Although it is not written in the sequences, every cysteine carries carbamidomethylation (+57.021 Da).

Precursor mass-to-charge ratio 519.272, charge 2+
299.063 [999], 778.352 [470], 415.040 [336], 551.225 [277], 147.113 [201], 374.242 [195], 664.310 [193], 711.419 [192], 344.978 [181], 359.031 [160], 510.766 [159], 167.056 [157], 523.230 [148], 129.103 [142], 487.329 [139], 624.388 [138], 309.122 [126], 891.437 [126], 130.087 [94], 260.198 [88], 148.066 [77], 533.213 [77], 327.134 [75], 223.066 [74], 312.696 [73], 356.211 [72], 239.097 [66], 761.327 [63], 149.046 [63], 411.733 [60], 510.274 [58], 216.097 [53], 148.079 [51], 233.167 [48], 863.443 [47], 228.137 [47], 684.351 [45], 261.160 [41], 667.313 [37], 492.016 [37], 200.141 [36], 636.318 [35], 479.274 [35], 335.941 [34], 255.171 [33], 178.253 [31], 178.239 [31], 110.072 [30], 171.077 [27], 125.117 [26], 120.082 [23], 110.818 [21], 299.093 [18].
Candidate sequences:
  (pyro)-QSQSHINIK (99%)
PTMs: cyclisation to pyroglutamate on the N-terminus | Molecular formula: C44H72N14O15 | Explained intensity: 57% | Bonds covered: 6 of 8 | Precursor neutral mass: 1036.529 Da | Residues the ladder does not order: Q1-Q3
Peak identities:
110.072 → imm H
129.103 → y1-H2O
130.087 → y1-NH3
147.113 → y1
171.077 → a2
200.141 → IN-CO internal
216.097 → SQ internal
228.137 → IN internal
260.198 → y2
309.122 → b3-H2O
312.696 → y5^2+
327.134 → b3
356.211 → y6^2+
374.242 → y3
411.733 → y7-NH3^2+
487.329 → y4
510.274 → prec-H2O^2+
510.766 → prec-NH3^2+
523.230 → a5
533.213 → b5-H2O
551.225 → b5
624.388 → y5
636.318 → a6
664.310 → b6
711.419 → y6
761.327 → b7-NH3
778.352 → b7
863.443 → a8
891.437 → b8

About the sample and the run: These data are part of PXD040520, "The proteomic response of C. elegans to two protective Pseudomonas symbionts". Species sampled: Caenorhabditis elegans. About 1,500 worms per replicate were lysed with SDS/guanidinium buffer, sonicated with glass beads, reduced, alkylated and digested by SP3. Label-free DDA HCD nanoLC-MS/MS used a 2 h gradient on a 50 cm C18 column with an Orbitrap Fusion Lumos. Recorded for this sample: material: whole body; genotype: wild type; treatment: Pseudomonas lurida MYb11; time: 12 h post L4 (young adult); medium: peptone-free medium plates. The enzyme used for digestion was trypsin. Which instrument and fragmentation? Orbitrap Fusion Lumos and HCD.